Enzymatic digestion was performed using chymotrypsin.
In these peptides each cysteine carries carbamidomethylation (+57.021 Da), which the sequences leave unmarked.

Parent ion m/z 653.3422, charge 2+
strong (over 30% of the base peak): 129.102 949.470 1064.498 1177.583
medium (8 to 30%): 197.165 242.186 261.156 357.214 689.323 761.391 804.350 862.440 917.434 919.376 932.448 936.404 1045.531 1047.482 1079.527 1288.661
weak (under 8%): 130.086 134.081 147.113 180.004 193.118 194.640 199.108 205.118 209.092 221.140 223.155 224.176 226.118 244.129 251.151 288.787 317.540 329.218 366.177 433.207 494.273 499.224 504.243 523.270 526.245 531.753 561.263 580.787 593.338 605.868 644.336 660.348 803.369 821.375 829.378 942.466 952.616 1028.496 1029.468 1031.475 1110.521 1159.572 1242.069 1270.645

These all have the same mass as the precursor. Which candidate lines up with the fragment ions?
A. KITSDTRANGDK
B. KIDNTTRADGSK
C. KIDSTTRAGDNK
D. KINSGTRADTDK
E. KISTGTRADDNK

It's C: KIDSTTRAGDNK. Matched b and y ion counts: 10 for A, 7 for B, 15 for C, 5 for D and 9 for E.

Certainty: 99%
Annotated peaks:
m/z 147.113: y1 +K
m/z 261.156: y2 +N
m/z 433.207: y4 +GD
m/z 504.243: y5 +A
m/z 660.348: y6 +R
m/z 761.391: y7 +T
m/z 862.440: y8 +T
m/z 949.470: y9 +S
m/z 1064.498: y10 +D
m/z 1177.583: y11 +I
m/z 242.186: b2 +KI
m/z 357.214: b3 +D
m/z 1045.531: b10
m/z 523.270: b10^2
m/z 1159.572: b11 +N
m/z 129.102: y1-H2O
m/z 130.086: y1-NH3
m/z 244.129: y2-NH3
m/z 932.448: y9-NH3
m/z 1047.482: y10-NH3
m/z 580.787: y11-NH3^2
m/z 224.176: b2-H2O
m/z 1028.496: b10-NH3
m/z 329.218: a3
m/z 644.336: prec-H2O^2